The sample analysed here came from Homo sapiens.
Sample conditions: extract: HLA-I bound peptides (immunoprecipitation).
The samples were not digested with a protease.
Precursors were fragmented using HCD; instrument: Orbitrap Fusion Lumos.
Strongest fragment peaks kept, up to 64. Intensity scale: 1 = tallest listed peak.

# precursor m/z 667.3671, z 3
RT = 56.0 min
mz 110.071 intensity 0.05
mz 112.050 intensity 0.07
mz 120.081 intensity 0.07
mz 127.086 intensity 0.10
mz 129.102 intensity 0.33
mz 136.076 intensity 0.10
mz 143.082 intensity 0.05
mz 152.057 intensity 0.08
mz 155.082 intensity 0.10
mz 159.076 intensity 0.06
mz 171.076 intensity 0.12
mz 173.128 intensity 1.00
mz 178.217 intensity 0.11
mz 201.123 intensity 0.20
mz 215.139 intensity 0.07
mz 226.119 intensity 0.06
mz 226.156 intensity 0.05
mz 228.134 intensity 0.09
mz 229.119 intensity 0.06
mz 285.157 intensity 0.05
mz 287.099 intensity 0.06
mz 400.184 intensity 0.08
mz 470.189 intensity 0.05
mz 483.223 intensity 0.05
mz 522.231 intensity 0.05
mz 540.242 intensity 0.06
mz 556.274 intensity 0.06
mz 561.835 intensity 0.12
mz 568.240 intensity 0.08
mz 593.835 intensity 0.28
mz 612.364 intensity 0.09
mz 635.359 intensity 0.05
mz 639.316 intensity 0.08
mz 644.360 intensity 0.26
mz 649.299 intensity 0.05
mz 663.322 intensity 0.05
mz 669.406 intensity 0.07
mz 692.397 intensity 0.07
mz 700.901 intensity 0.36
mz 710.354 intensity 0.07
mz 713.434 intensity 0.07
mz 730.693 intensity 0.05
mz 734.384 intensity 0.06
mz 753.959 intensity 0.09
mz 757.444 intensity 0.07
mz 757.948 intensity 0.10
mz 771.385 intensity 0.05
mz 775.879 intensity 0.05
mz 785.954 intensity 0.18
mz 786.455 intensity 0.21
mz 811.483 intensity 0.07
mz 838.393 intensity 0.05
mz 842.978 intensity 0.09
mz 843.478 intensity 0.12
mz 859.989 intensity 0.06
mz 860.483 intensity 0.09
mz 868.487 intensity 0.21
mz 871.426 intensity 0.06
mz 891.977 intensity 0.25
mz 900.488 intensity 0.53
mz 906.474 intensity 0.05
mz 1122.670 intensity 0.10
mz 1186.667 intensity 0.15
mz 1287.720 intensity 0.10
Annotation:
m/z 713.43: y6
m/z 1186.67: y10
m/z 593.84: y10(2+)
m/z 1287.72: y11
m/z 644.36: y11(2+)
m/z 700.90: y12(2+)
m/z 757.44: y13(2+)
m/z 785.95: y14(2+)
m/z 842.98: y15(2+)
m/z 900.49: y16(2+)
m/z 201.12: b2
m/z 1122.67: y10-CH4SO
m/z 561.84: y10-CH4SO(2+)
m/z 612.36: y11-CH4SO(2+)
m/z 635.36: y11-H2O(2+)
m/z 753.96: y14-CH4SO(2+)
m/z 868.49: y16-CH4SO(2+)
m/z 891.98: y16-NH3(2+)
m/z 470.19: b5-NH3
m/z 173.13: a2
m/z 215.14: internal LT
m/z 229.12: internal ID
m/z 285.16: internal NGL
m/z 287.10: internal DNG
m/z 400.18: internal IDNG
m/z 757.95: y13(2+) iso1
m/z 786.46: y14(2+) iso1
m/z 843.48: y15(2+) iso1
ID: SIDNGLLTPTM(ox)KAKRPEL (prob. 0.90)
Modifications: oxidation on M11 | Mass error: +1.1 ppm | Matched intensity: 65% | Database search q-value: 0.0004 | Protein match: Long-chain-fatty-acid--CoA ligase 1 (ACSL1, P33121) | Order not fixed by the main ion series: S1-I2, P9-K12, A13-L18